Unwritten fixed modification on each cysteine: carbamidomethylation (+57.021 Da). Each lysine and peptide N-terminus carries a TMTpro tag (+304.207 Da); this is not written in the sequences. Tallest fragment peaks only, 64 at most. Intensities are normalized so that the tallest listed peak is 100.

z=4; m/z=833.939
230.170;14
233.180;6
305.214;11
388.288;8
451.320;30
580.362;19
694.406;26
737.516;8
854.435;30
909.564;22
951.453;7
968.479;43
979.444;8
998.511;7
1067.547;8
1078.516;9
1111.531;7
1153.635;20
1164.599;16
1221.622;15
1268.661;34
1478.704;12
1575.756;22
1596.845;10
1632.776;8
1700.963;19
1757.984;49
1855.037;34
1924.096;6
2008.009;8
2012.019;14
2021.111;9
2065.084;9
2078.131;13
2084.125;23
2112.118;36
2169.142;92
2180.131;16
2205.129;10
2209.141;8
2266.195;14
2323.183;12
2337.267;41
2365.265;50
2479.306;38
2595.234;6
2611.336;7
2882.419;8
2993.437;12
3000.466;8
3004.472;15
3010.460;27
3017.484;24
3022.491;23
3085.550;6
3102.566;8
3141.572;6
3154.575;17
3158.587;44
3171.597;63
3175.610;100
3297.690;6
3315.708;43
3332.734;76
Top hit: KGDEDDKGPPCGPVNCNEK, 99%
Modifications: only the fixed ones | Chemical formula: C116[13C]28H234N30[15N]8O46S2 | Calculated mass: 3331.7283 Da | Intensity explained: 58% | Cleavages seen: 15 of 18 | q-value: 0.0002 | Source protein: Proteasome activator complex subunit 1 (Psme1, Q63797) | Neutral mass: 3331.727 Da | Order not shown by the fragments: G2-D3, E4-D5, P10-C11
Fragment matches: [(2169.142, "b12"), (3332.734, "precursor"), (2365.265, "b14"), (1757.984, "b8"), (968.479, "y5"), (2337.267, "a14"), (2479.306, "b15"), (2112.118, "b11"), (1855.037, "b9"), (1268.661, "b6"), (854.435, "y4"), (451.320, "y1"), (694.406, "y3"), (2084.125, "a11"), (909.564, "b3"), (1575.756, "y11"), (1153.635, "b5"), (1700.963, "b7"), (580.362, "y2"), (1164.599, "y7"), (1221.622, "y8"), (2266.195, "b13"), (1478.704, "y10"), (305.214, "tag ion"), (2065.084, "y13"), (737.516, "b1"), (1632.776, "y12"), (2882.419, "b18"), (1067.547, "y6"), (951.453, "y5-NH3")]

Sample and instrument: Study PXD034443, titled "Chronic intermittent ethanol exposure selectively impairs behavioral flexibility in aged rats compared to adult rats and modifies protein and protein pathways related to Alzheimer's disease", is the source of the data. This sample is of Rattus norvegicus origin. Sample conditions: material: hippocampus; time: young adult (8 weeks old at start); tmt mix: ethanol gavage and water gavage rats; fraction: 23. Proteins were subjected to digestion with trypsin. What were the spectra measured on? Q Exactive HF.